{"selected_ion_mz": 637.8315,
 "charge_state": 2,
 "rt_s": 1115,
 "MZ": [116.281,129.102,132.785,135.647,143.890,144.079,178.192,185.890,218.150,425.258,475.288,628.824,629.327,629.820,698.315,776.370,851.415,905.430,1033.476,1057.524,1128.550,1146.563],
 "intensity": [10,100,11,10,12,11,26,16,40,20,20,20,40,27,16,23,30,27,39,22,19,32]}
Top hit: KLQEDADKEAK [0.99]
PTMs: none
Chemical formula: C53H91N15O21
Monoisotopic mass: 1273.6514 Da
Mass error: -2.3 ppm
Bond coverage: 7 of 10
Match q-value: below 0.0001
Taxon: Homo sapiens
Measured neutral mass: 1273.648 Da
Order taken from the database: D5-D7, K8-E9
Fragment matches:
129.102 y(1)-H2O
218.150 y(2)
475.288 y(4)
628.824 parent-H2O++
629.327 parent-NH3++
776.370 y(7)
905.430 y(8)
1033.476 y(9)
1057.524 b(9)
1128.550 b(10)
1146.563 y(10)

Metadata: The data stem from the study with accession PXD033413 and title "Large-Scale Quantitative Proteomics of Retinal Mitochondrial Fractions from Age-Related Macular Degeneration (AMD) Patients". Sample organism: Homo sapiens. Recorded for this sample: material: retinal pigment epithelium, organelle-enriched fraction; clinical group: early AMD (Minnesota Grading System stage 2). Digestion enzyme: trypsin. The mass spectrometer used for acquisition was Orbitrap Fusion Lumos.